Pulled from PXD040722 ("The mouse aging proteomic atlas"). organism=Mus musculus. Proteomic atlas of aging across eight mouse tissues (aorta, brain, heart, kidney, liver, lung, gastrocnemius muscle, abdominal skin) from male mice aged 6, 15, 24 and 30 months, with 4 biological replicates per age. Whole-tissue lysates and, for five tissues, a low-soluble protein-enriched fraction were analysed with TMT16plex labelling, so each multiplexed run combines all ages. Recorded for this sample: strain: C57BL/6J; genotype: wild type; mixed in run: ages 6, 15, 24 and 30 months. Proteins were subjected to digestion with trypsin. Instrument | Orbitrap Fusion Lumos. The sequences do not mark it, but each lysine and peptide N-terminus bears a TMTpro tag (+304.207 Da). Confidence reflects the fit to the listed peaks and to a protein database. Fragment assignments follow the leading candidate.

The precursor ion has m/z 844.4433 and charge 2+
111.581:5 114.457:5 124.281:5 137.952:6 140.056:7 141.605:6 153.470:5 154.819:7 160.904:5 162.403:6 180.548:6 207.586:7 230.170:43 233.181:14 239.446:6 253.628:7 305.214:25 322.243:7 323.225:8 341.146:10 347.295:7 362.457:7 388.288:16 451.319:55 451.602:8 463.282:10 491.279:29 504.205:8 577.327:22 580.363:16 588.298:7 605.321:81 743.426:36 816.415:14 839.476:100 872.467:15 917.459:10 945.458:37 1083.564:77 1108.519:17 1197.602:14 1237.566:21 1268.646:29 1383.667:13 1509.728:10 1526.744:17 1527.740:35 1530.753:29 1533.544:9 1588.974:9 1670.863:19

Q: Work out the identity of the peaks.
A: 451.319: y1, 580.363: y2, 743.426: y3, 872.467: y4, 1083.564: y6, 1197.602: y7, 1268.646: y8, 491.279: b2, 605.321: b3, 816.415: b5, 945.458: b6, 1108.519: b7, 1237.566: b8, 588.298: b3-NH3, 463.282: a2, 577.327: a3, 917.459: a6, 341.146: PNE internal, 504.205: PNEY internal, 305.214: tag ion

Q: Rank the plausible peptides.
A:
* N(deam)ANPNEYEK [confident]

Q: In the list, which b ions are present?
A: b2, b3, b5, b6, b7 and b8.

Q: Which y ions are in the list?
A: y1, y2, y3, y4, y6, y7 and y8.

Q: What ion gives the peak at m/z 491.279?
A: m/z 491.279 is assigned as b2, that is, the first 2 residues (NA), charge 1+.

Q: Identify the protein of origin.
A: Myosin-binding protein C, slow-type (Mybpc1, A0A571BEN1), residues 203 to 211.